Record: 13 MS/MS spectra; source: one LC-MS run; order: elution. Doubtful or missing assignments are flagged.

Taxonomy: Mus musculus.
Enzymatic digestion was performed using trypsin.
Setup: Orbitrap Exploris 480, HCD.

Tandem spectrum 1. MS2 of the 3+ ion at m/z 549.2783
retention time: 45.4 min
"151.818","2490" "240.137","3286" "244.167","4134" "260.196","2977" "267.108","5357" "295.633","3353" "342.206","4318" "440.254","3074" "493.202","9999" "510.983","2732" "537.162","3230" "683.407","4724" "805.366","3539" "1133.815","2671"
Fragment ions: y2 at 244.167; y7 at 683.407; y7^2 at 342.206; b2 at 267.108; b4 at 493.202; b5^2 at 295.633
ID: HEPEPASGASPGATIPK (90%)
Matched intensity: 57%

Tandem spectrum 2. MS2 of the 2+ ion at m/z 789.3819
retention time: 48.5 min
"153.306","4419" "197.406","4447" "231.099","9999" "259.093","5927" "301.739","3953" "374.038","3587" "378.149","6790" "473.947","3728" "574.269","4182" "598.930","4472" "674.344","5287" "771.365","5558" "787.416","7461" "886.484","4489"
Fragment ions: y3 at 378.149; b6 at 674.344; b7 at 787.416; b8 at 886.484; y2-H2O at 259.093; int. ET at 231.099
ID: SEKETVIVEGQTEE (90%)
Matched intensity: 54%

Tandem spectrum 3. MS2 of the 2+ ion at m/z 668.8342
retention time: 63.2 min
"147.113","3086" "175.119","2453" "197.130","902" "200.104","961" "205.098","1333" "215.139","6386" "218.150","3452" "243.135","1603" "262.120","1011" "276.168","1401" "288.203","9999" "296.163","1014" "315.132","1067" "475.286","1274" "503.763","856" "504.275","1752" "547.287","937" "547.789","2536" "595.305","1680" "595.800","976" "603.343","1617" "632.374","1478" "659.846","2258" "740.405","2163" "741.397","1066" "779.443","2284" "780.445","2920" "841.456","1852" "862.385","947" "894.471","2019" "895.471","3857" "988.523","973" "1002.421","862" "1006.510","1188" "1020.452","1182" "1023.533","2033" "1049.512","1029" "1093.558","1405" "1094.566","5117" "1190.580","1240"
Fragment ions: y1 at 147.113; y2 at 218.150; y5 at 475.286; y6 at 603.343; y7 at 740.405; y8 at 841.456; y9 at 988.523; y12^2 at 595.305; b2 at 205.098; b3 at 262.120; b8 at 862.385; b10 at 1020.452
ID: FGGSFTHQASVAK (99%)
Matched intensity: 25%

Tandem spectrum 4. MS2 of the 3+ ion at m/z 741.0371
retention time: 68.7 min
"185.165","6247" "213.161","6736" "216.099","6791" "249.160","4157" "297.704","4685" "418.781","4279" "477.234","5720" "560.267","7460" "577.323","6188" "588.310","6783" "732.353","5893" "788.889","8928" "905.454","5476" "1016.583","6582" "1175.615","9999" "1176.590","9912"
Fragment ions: y5 at 560.267; y10 at 1175.615; y10^2 at 588.310; y15^2 at 788.889; b2 at 213.161; a2 at 185.165; int. SGA at 216.099
ID: VLM(+15.99)GNIGSGAEPYIKNPDSNK selected as M+1 (60%)

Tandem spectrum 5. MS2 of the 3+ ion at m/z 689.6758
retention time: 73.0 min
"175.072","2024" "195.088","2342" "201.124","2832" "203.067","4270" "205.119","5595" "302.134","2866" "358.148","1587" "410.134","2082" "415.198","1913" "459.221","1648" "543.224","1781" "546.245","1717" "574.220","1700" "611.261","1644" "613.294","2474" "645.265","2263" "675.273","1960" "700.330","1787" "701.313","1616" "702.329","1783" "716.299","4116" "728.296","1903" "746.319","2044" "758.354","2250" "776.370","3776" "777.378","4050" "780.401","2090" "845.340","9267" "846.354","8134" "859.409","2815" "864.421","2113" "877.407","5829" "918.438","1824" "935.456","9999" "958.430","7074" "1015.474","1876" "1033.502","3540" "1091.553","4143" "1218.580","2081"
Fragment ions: y9 at 877.407; b3 at 415.198; b9 at 1033.502; b14^2 at 776.370; y9-H2O at 859.409; b9-H2O at 1015.474
ID: EERSVPTAYRMSGSPGVSR selected as M+1 (60%)

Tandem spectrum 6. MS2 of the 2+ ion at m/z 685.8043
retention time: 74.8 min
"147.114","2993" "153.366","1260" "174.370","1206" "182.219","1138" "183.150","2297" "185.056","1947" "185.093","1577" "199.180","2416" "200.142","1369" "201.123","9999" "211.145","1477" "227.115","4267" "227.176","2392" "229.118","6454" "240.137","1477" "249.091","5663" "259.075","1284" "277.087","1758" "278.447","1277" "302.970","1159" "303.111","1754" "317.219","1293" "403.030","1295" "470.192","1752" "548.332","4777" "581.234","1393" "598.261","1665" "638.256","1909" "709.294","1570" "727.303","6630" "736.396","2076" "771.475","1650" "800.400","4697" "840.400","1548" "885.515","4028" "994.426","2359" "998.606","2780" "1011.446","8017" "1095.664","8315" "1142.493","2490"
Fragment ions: y2 at 227.115; y4 at 470.192; y5 at 598.261; y6 at 727.303; y7 at 840.400; y9 at 1011.446; y10 at 1142.493; b2 at 229.118; y5-NH3 at 581.234; y6-H2O at 709.294; y9-NH3 at 994.426; a2 at 201.123; int. MGN at 303.111
ID: DLMGNIEQNEHA (99%)
Matched intensity: 43%

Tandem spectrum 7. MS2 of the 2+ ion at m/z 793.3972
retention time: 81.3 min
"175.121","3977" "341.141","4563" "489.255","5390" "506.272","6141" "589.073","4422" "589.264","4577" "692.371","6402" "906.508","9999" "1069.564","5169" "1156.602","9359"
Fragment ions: y1 at 175.121; y4 at 506.272; y6 at 692.371; y8 at 906.508; y9 at 1069.564; y10 at 1156.602; y4-NH3 at 489.255; b4-H2O at 341.141
ID: SSPSASYTLSVPYAR (90%)
Matched intensity: 85%

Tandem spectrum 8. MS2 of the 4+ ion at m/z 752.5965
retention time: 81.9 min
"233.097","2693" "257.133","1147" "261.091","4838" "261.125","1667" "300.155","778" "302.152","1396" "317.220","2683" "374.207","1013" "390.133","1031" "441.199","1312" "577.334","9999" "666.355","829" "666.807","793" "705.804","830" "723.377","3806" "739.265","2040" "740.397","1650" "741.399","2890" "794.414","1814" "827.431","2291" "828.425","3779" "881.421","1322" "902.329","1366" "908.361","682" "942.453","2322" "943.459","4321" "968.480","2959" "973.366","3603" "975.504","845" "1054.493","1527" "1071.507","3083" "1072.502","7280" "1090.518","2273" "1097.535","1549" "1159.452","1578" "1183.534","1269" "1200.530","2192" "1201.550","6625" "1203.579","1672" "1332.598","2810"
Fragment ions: y6 at 741.399; y7 at 828.425; y8 at 975.504; y9 at 1090.518; y10 at 1203.579; b7^2 at 441.199; b12^2 at 705.804; b20^2 at 1183.534; y6-H2O at 723.377; y9-H2O at 1072.502; y18-NH3^2 at 1054.493
ID: YHSHIENLDEDGYTQLDFSTQDIHK selected as M+2 (90%)
Matched intensity: 28%

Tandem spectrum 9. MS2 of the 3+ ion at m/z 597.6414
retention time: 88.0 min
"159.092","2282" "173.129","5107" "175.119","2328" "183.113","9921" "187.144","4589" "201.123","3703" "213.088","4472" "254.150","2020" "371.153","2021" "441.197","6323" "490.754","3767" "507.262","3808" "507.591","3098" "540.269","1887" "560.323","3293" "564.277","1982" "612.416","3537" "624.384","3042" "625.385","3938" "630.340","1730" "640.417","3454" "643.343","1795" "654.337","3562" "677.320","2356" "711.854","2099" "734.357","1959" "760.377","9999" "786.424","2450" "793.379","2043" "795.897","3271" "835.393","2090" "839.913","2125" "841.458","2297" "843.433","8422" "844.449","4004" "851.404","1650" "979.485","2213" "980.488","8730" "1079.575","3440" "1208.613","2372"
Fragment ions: y4 at 560.323; y6 at 786.424; y7 at 843.433; y8 at 980.488; y8^2 at 490.754; y9 at 1079.575; y10 at 1208.613; y11^2 at 654.337; y12^2 at 711.854; y13^2 at 760.377; y14^2 at 795.897; b2 at 201.123; b2-H2O at 183.113; b3-H2O at 254.150; a2 at 173.129; int. PD at 213.088; int. PDVE at 441.197; int. PDVEV at 540.269; imm(W) at 159.092
ID: ISAPDVEVHGPEWNLK (99%)
Matched intensity: 61%

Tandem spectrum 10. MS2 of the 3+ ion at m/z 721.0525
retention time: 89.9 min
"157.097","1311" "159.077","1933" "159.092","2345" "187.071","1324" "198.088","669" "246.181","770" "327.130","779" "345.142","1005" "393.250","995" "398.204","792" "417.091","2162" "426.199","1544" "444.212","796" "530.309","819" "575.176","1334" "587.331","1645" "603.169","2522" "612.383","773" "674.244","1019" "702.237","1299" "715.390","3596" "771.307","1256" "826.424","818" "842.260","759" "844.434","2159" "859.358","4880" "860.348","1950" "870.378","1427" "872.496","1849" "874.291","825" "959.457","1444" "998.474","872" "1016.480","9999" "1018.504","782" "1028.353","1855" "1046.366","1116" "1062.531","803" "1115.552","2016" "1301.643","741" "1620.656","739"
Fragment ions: y6 at 612.383; y8 at 872.496; b11 at 1062.531; prec-NH3^3 at 715.390
ID: KPQGPEAPAEGLNPYGLVAPR (60%)

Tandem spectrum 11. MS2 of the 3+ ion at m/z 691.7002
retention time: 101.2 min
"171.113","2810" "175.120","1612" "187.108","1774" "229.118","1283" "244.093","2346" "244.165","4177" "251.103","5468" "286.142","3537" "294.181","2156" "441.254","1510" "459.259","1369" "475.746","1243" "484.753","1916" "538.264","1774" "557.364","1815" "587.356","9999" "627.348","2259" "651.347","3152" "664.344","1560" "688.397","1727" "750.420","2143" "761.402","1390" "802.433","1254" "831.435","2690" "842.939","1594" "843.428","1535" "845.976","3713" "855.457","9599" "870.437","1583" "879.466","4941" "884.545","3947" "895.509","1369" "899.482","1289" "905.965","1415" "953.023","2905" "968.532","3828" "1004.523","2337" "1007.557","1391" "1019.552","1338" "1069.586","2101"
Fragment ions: y2 at 294.181; y5 at 587.356; y7 at 802.433; b5 at 627.348; b7 at 855.457; b8 at 968.532; b9 at 1069.586
ID: LERLDLDLTSDSQPPVFK (90%)
Matched intensity: 29%

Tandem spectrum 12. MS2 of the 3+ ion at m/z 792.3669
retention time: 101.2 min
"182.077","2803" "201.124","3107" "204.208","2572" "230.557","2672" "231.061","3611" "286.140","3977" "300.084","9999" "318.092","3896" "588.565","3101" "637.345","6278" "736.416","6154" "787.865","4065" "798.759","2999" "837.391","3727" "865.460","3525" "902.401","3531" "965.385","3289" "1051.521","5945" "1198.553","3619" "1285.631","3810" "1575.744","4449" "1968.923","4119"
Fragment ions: y5 at 637.345; y6 at 736.416; y7 at 865.460; y8 at 1051.521; y10 at 1285.631; y13^2 at 787.865; y14^2 at 837.391; b2 at 231.061; b3 at 318.092; b3-H2O at 300.084; int. GVE at 286.140
ID: DDSVGVEVSSDSFWEVGNYKR (90%)
Matched intensity: 60%

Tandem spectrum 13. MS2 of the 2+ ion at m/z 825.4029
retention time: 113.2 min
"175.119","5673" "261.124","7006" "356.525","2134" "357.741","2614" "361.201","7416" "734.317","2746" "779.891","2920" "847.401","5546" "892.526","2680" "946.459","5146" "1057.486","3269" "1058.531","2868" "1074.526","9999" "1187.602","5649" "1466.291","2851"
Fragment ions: y1 at 175.119; y2 at 361.201; y5 at 734.317; y6 at 847.401; y7 at 946.459; y8 at 1074.526; y9 at 1187.602; y8-NH3 at 1057.486; int. PY at 261.124
ID: NSPYIQVLEEDWR selected as M+1 (99%)
Matched intensity: 77%